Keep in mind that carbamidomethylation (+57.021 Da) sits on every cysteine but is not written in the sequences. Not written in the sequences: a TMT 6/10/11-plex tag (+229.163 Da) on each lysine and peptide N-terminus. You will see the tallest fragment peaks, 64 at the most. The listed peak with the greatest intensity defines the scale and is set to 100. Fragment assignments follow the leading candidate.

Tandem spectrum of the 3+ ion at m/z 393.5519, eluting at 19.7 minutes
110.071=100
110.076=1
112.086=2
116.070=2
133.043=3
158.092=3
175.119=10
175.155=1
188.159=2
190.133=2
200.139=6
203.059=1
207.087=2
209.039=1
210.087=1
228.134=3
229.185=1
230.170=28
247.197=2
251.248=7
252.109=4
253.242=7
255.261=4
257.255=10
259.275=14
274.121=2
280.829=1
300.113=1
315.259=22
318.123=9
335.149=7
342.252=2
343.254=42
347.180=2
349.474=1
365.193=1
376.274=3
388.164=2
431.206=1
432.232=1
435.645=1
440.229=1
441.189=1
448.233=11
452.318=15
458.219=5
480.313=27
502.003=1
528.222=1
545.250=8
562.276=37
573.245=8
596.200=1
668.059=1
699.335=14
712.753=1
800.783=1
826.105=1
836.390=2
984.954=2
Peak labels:
Imm-H	110.071
Imm-R-NH3	112.086
Imm-C(cam)	133.043
y1-NH3	158.092
y1	175.119
internal NL-CO	200.139
internal NL	228.134
whole tag	230.170
internal HN	252.109
internal LC	274.121
a1	315.259
y2-NH3	318.123
y2	335.149
b1	343.254
internal HNL	365.193
internal NLC	388.164
y3-NH3	431.206
y3	448.233
a2	452.318
b2	480.313
y4-NH3	545.250
y4	562.276
y5	699.335
y6	836.390
Peptide matches:
1. LHHNLCR	99%
Error: -0.2 ppm; Protein: Phenylalanyl-tRNA synthetase beta chain (MGAL_10B005185, A0A8B6HDM8)

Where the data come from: Derived from Mytilus galloprovincialis. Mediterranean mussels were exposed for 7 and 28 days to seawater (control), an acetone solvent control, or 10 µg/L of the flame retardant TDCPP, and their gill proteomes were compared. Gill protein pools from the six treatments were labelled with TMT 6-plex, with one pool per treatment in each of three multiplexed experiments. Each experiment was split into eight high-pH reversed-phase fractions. The sample: run type: fraction series; material: gills; mixed conditions: control, solvent control (acetone) and TDCPP 10 µg/L at 7 and 28 days; extract: high pH reversed-phase peptide fraction; fraction: fraction 6. Cleavage enzyme: trypsin. MS instrument: LTQ Orbitrap Elite.